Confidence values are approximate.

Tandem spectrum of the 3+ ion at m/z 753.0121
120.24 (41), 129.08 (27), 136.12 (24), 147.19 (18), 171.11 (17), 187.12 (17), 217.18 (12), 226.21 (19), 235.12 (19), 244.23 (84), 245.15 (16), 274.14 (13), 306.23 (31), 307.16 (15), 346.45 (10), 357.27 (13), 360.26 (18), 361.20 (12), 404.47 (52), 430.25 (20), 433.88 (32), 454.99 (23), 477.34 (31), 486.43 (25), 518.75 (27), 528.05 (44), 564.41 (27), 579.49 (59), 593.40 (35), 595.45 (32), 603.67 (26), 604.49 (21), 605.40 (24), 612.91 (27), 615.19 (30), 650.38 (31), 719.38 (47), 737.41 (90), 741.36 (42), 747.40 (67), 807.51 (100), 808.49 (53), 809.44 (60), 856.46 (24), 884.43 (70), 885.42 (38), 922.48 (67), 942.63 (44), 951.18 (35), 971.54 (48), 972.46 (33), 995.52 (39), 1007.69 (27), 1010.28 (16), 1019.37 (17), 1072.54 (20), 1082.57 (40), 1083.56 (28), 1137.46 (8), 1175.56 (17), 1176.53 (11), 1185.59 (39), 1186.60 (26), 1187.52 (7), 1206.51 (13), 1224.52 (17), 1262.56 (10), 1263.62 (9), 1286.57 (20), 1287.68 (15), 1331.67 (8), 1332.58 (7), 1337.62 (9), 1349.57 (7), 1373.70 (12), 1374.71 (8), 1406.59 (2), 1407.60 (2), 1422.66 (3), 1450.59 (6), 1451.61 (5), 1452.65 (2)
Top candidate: RDSAYGSFSTCSSTPDHTLPK
Chance of being right: 0.99
Mods: none; Precursor mass error: +1.2 ppm; Share of listed intensity explained: 65%; Bond coverage: 14 of 20; Species: Mus musculus; Observed mass: 2256.014 Da; Order not shown by the fragments: R1-A4, Y5-G6, P15-D16, H17-T18
Peak annotations:
  120.24 F immonium
  129.08 y1-H2O or a1
  136.12 Y immonium
  147.19 y1
  226.21 y2-H2O
  244.23 y2
  357.27 y3
  404.47 y7++
  430.25 b4
  454.99 y8++
  486.43 b9++
  579.49 b11-H2O++
  593.40 y11++ or b5
  595.45 y5
  650.38 b6
  719.38 b7-H2O
  737.41 b7
  747.40 precursor-H2O+++
  807.51 y7
  808.49 y7 iso1
  856.46 a8
  884.43 b8
  885.42 b8 iso1
  951.18 b18++
  971.54 b9
  972.46 b9 iso1
  995.52 y9
  1007.69 b19++
  1072.54 b10
  1082.57 y10
  1083.56 y10 iso1
  1175.56 b11
  1176.53 b11 iso1
  1185.59 y11
  1186.60 y11 iso1
  1262.56 b12
  1263.62 b12 iso1
  1286.57 y12
  1287.68 y12 iso1
  1331.67 b13-H2O
  1349.57 b13
  1373.70 y13
  1374.71 y13 iso1
  1422.66 a14
  1450.59 b14
  1451.61 b14 iso1

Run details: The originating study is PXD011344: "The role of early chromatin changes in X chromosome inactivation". Organism of origin: Mus musculus. Recorded for this sample: strain: TX1072 female embryonic stem cell line or derived clone; material: embryonic stem cell nuclear extract; extract: anti-FLAG immunoprecipitation, on-bead digest. The digestion used trypsin. MS/MS on Orbitrap Fusion, fragmentation by HCD. Fragment masses are of low resolution, good to about 0.5 m/z.